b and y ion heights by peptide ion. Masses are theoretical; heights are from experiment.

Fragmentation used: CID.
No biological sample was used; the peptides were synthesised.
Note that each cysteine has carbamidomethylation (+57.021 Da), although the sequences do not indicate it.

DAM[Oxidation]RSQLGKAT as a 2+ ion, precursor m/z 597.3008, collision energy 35
319.1976 3 y3
376.2191 7 y4
409.6949 2 b7²⁺
489.3031 4 y5
490.2079 4 b4
502.2531 11 b9²⁺
504.2688 2 y9²⁺
537.7717 100 b10²⁺
539.7873 24 y10²⁺
577.2399 2 b5
704.3937 2 y7
705.2985 12 b6
818.3825 33 b7
875.4040 27 b8
1003.4990 6 b9

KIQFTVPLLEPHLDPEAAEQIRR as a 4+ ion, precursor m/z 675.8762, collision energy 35
242.1863 4 b2
259.1603 2 b4²⁺
286.6850 2 y4²⁺
324.8456 3 y8³⁺
359.2183 2 b6²⁺
370.2449 2 b3
407.7447 3 b7²⁺
422.2434 11 y7²⁺
464.2867 3 b8²⁺
478.9198 16 y12³⁺
511.2707 91 y13³⁺
517.3133 2 b4
520.8288 4 b9²⁺
535.2911 72 y9²⁺
554.2849 2 y14³⁺
572.3627 3 y4
576.9943 2 b15³⁺
585.3501 2 b10²⁺
592.8046 11 y10²⁺
618.3610 3 b5
629.6743 1 y16³⁺
649.3466 23 y11²⁺
662.0252 39 y17³⁺
667.3666 7 b18³⁺
695.0480 7 y18³⁺
701.4053 3 y5
702.4059 3 b12²⁺
717.4294 28 b6
728.7306 1 y19³⁺
758.9479 3 b13²⁺
766.4024 100 y13²⁺
772.4424 1 y6
777.7534 9 y20³⁺
814.4822 15 b7
816.4614 23 b14²⁺
820.4396 3 y21³⁺
830.9237 20 y14²⁺
842.7953 7 b22³⁺
858.1343 7 y22³⁺
887.4658 13 y15²⁺
927.5662 17 b8
929.5091 6 b16²⁺
944.0078 5 y16²⁺
992.5342 62 y17²⁺
1000.5462 1 b18²⁺
1040.6503 6 b9
1042.0684 6 y18²⁺
1069.5748 21 y9
1092.5922 3 y19²⁺
1166.1265 6 y20²⁺
1169.6929 22 b10

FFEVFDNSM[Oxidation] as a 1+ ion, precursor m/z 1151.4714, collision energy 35
367.1282 5 y3
424.1867 15 b3
482.1552 19 y4
523.2551 32 b4
629.2236 100 y5
670.3235 41 b5
728.2920 48 y6
785.3505 57 b6
857.3345 26 y7
899.3934 49 b7
986.4254 81 b8
1004.4030 4 y8

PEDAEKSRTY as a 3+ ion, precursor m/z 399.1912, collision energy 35
182.0812 7 y1
227.1026 16 b2
283.1288 8 y2
327.6821 32 y5²⁺
335.6558 2 b6²⁺
342.1296 59 b3
379.1718 4 b7²⁺
413.1667 16 b4
427.7220 100 y7²⁺
439.2299 6 y3
457.2223 3 b8²⁺
485.2354 90 y8²⁺
507.7462 6 b9²⁺
526.2620 79 y4
542.2093 25 b5
549.7567 80 y9²⁺
654.3569 12 y5
670.3043 2 b6
783.3995 1 y6

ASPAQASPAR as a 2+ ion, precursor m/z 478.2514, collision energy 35
327.1663 2 b4
343.2088 4 y3
399.2169 100 y8²⁺
430.2408 7 y4
442.7329 2 y9²⁺
455.2249 4 b5
501.2780 6 y5
526.2620 5 b6
613.2940 3 b7
629.3365 5 y6
797.4265 4 y8

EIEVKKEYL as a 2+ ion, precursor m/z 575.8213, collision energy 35
243.1339 12 b2
295.1652 38 y2
372.1765 25 b3
390.2367 25 y6²⁺
454.7580 50 y7²⁺
510.2740 88 b8²⁺
511.3000 100 y8²⁺
552.3028 50 y4
680.3978 62 y5
779.4662 62 y6
856.4775 12 b7
908.5088 75 y7

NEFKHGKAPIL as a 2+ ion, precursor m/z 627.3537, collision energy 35
244.0928 6 b2
245.1860 1 y2
342.2387 13 y3
368.2292 6 y7²⁺
391.1612 19 b3
413.2758 10 y4
421.2194 1 b7²⁺
456.7379 2 b8²⁺
505.2643 7 b9²⁺
505.8109 24 y9²⁺
519.2562 5 b4
541.3708 3 y5
561.8063 100 b10²⁺
570.3322 13 y10²⁺
598.3923 25 y6
656.3151 2 b5
713.3365 4 b6
735.4512 46 y7
841.4315 17 b7
863.5461 12 y8
912.4686 28 b8
1010.6146 10 y9

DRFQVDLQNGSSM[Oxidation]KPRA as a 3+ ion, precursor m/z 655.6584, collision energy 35
272.1353 7 b2
343.2088 33 y3
381.1825 3 b6²⁺
396.7053 3 y7²⁺
425.2160 10 y8²⁺
437.7245 13 b7²⁺
471.3038 13 y4
482.2375 13 y9²⁺
501.7538 7 b8²⁺
546.2667 7 y10²⁺
547.2623 20 b4
558.7753 10 b9²⁺
587.2860 13 b10²⁺
602.8088 50 y11²⁺
618.3392 100 y5
646.3307 30 b5
705.3712 17 y6
747.8357 7 b13²⁺
761.3577 80 b6
773.8857 3 y14²⁺
792.4033 13 y7
811.8832 3 b14²⁺
847.4200 13 y15²⁺
849.4247 27 y8
860.4096 3 b15²⁺
874.4418 33 b7
938.4601 13 b16²⁺
963.4677 30 y9
1002.5003 23 b8
1091.5262 3 y10
1116.5432 7 b9

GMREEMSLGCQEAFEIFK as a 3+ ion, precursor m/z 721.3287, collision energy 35
268.6576 2 y4²⁺
294.1812 29 y2
302.1314 2 b5²⁺
342.1918 2 y5²⁺
345.1703 6 b3
407.2653 17 y3
411.1677 5 b7²⁺
442.2316 3 y7²⁺
467.7097 9 b8²⁺
474.2129 11 b4
496.2204 11 b9²⁺
506.2609 11 y8²⁺
536.3079 36 y4
576.2357 17 b10²⁺
586.2762 39 y9²⁺
603.2555 15 b5
614.7870 30 y10²⁺
640.2650 38 b11²⁺
671.3290 30 y11²⁺
683.3763 61 y5
704.7863 100 b12²⁺
714.8450 12 y12²⁺
734.2960 18 b6
740.3049 42 b13²⁺
754.4134 65 y6
780.3653 8 y13²⁺
813.8391 20 b14²⁺
821.3281 30 b7
844.8866 6 y14²⁺
878.3604 26 b15²⁺
883.4560 65 y7
909.4078 5 y15²⁺
934.4121 86 b8
987.4584 6 y16²⁺
991.4336 27 b9
1008.4366 58 b17²⁺
1011.5146 35 y8
1151.4642 6 b10
1171.5452 12 y9
1228.5667 27 y10
1341.6508 2 y11